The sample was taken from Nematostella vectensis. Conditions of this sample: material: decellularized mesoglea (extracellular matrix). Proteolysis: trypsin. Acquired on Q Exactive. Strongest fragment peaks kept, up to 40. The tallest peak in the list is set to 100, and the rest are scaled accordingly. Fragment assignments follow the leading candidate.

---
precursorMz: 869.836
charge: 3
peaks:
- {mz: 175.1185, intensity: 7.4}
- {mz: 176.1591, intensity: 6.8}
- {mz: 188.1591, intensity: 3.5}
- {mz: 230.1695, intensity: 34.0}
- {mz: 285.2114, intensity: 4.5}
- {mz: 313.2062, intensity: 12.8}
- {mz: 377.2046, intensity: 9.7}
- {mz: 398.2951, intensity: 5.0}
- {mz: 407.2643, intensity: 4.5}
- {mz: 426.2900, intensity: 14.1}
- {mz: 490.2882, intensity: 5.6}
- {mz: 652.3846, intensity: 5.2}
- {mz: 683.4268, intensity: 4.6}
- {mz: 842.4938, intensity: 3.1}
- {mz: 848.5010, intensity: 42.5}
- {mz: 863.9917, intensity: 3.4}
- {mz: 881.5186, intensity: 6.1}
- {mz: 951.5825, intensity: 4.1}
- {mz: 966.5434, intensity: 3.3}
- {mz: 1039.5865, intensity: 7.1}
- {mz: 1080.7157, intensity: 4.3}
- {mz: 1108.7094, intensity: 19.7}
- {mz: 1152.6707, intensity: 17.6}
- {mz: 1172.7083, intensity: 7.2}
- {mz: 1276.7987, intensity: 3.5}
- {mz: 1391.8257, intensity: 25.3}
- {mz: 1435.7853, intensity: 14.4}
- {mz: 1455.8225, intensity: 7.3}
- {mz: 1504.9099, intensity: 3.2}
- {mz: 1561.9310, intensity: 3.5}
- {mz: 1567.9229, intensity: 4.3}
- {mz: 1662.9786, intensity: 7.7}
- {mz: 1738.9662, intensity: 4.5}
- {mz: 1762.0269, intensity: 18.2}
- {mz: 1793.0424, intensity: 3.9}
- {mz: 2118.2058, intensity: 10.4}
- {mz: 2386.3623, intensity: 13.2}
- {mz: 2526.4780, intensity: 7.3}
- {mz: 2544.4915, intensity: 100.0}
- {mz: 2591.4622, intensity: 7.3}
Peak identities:
| m/z | ion |
|---|---|
| 175.1185 | y1 |
| 230.1695 | intact tag |
| 377.2046 | b1 |
| 407.2643 | int. PPIV |
| 426.2900 | b2-CH4SO |
| 490.2882 | b2 |
| 652.3846 | b4-CH4SO |
| 683.4268 | int. PEVK(tmt) |
| 848.5010 | prec-CH4SO^3 |
| 863.9917 | b12^2 |
| 881.5186 | y8 |
| 1039.5865 | y10 |
| 1108.7094 | b6-CH4SO |
| 1152.6707 | y11 |
| 1172.7083 | b6 |
| 1276.7987 | b8-CH4SO |
| 1391.8257 | b9-CH4SO |
| 1435.7853 | y14 |
| 1455.8225 | b9 |
| 1504.9099 | b10-CH4SO |
| 1561.9310 | b11-CH4SO |
| 1662.9786 | b12-CH4SO |
| 1793.0424 | y15 |
| 2118.2058 | y18 |
Candidate sequences: {"(tmt)-M(ox)LPEVK(tmt)PADLGTPPIVVNSR": 0.90}
Molecular formula: C111[13C]8H201N27[15N]2O33S | Backbone bonds with an ion: 8 of 19 | Protein: Tudor domain-containing protein (NEMVEDRAFT_v1g248415, A7T0X8) | Residues: 161-180 | Organism: Nematostella vectensis | Neutral mass: 2606.486 Da | Order not fixed by the main ion series: P3-V5, P7-D9, G11-T12, P13-S19